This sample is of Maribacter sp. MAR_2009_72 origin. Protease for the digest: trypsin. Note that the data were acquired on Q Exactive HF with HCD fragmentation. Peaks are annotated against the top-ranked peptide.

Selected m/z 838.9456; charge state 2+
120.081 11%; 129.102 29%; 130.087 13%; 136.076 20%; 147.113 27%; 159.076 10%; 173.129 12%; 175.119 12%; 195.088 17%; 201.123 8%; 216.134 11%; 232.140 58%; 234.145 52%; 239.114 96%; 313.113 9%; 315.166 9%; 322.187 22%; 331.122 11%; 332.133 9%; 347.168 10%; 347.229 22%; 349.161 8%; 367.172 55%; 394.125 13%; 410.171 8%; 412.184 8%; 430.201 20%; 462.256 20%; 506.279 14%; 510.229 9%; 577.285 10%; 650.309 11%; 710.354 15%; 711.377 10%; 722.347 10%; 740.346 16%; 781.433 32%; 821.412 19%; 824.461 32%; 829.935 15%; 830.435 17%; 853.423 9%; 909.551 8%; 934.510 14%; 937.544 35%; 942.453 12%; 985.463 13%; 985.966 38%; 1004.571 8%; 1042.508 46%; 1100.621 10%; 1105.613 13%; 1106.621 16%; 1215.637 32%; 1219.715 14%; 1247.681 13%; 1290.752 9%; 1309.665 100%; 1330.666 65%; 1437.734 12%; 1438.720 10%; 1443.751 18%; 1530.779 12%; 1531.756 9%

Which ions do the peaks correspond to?
147.113: y1 +K
234.145: y2 +S
347.229: y3 +L
462.256: y4 +D
577.285: y5 +D
740.346: y6 +Y
853.423: y7 +I
1247.681: y11
781.433: y14^2 +TGR
430.201: b4
711.377: b7 +PAL
824.461: b8 +I
937.544: b9 +I
1215.637: b11 +YD
1330.666: b12 +D
1443.751: b13 +L
1530.779: b14 +S
129.102: y1-H2O
130.087: y1-NH3
216.134: y2-H2O
510.229: b5-NH3
909.551: a9
829.935: parent-H2O^2
830.435: parent-NH3^2
159.076: internal TG
173.129: internal LS-CO
201.123: internal LS
394.125: internal YDD
136.076: imm(Y)

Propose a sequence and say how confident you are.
{"DTGRPALIIYDDLSK": "99%"}

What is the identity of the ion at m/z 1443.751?
m/z 1443.751 is b13: the first 13 residues (DTGRPALIIYDDL), charge 1+.

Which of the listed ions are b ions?
b4, b7, b8, b9, b11, b12, b13 and b14.

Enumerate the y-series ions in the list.
y1, y2, y3, y4, y5, y6, y7, y11 and y14.

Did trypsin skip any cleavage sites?
There are none.